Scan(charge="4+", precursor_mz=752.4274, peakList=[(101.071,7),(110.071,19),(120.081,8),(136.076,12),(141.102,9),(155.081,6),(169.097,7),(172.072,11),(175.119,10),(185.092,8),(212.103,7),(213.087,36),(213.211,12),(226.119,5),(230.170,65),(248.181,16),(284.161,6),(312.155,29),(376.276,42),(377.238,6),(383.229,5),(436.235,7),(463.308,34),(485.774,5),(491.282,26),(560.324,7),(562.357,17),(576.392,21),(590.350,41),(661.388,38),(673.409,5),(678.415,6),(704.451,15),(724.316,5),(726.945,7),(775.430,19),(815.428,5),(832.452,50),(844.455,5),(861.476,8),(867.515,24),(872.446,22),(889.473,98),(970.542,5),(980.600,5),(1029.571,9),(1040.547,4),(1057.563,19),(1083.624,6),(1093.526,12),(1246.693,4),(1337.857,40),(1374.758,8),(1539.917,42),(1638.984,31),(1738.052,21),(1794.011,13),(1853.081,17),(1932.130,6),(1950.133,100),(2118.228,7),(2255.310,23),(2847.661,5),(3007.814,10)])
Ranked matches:
  [TMT6plex]-FNVANGGPAPDVVSDK[TMT6plex]IYQISK[TMT6plex] 0.99
Modifications: a TMT 6/10/11-plex tag on the N-terminus, a TMT 6/10/11-plex tag on K16 and a TMT 6/10/11-plex tag on K22; Elemental formula: C128[13C]12H223N30[15N]3O39; Intensity explained: 84%; Bonds covered: 20 of 21; Protein's organism: Homo sapiens; Residues the ladder does not order: P8-A9
Annotation:
376.276: y1
463.308: y2
576.392: y3
704.451: y4
867.515: y5
980.600: y6
1337.857: y7
726.945: y8^2
1539.917: y9
1638.984: y10
1738.052: y11
1853.081: y12
1950.133: y13
2118.228: y15
377.238: b1
491.282: b2
590.350: b3
661.388: b4
775.430: b5
832.452: b6
889.473: b7
1057.563: b9
1932.130: y13-H2O
815.428: b6-NH3
872.446: b7-NH3
562.357: a3
861.476: a7
1029.571: a9
141.102: internal PA-CO
155.081: internal GP
169.097: internal PA
172.072: internal NG
185.092: internal PD-CO
212.103: internal GGP
213.087: internal PD
226.119: internal GPA
312.155: internal PDV
560.324: internal SDK[TMT6plex]
673.409: internal SDK[TMT6plex]I
101.071: imm(Q)
120.081: imm(F)
136.076: imm(Y)
230.170: cleaved tag

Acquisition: Taxon: Homo sapiens. Sample conditions: material: esophageal biopsy; multiplexed: Barrett's esophagus, paired adjacent normal and non-Barrett's control biopsies. Digestion protease: trypsin. The instrument in this experiment was Q Exactive HF-X. Charge deconvolution was applied to those fragments whose charge was readable.